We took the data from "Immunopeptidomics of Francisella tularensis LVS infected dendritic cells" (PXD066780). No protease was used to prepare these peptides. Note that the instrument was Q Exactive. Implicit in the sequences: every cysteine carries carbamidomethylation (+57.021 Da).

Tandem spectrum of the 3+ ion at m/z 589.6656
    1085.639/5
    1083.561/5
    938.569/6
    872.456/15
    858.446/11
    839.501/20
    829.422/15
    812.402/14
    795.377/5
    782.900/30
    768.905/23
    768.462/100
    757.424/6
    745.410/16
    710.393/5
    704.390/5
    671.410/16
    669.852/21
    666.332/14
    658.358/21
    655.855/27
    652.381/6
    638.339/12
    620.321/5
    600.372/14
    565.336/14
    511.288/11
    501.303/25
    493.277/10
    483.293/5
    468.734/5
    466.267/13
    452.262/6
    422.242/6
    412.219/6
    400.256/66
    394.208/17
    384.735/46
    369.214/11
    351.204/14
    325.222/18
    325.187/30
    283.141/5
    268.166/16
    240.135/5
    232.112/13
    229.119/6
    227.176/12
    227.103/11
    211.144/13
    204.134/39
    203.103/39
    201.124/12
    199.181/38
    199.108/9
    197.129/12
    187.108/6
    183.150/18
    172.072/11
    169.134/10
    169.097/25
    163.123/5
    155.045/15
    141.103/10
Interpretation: GNPLNSVFVAPAVTPVKG
Match confidence: 99%
Mods: none; Theoretical neutral mass: 1765.9727 Da; Precursor mass error: +1.3 ppm; Matched intensity: 52%; From protein: Cyclic GMP-AMP phosphodiesterase SMPDL3A (Smpdl3a, P70158); Residues: 304-321; Stretches of unproven order: G1-N2, P3-V7, P15-V16, K17-G18
Peak labels:
y2	204.134
y4	400.256
y5	501.303
y6	600.372
y7	671.410
y8	768.462
y8++	384.735
y9	839.501
y10	938.569
y11	1085.639
b2	172.072
b8	829.422
y2-NH3	187.108
y5-H2O	483.293
b2-NH3	155.045
b8-NH3	812.402
internal APA	240.135
internal VAP	268.166
internal NPL	325.187
internal PVK	325.222
internal PAVT	369.214
internal PLNS	412.219
internal PAVTP	466.267
internal PLNSV	511.288
internal PAVTPV	565.336
internal PLNSVF	658.358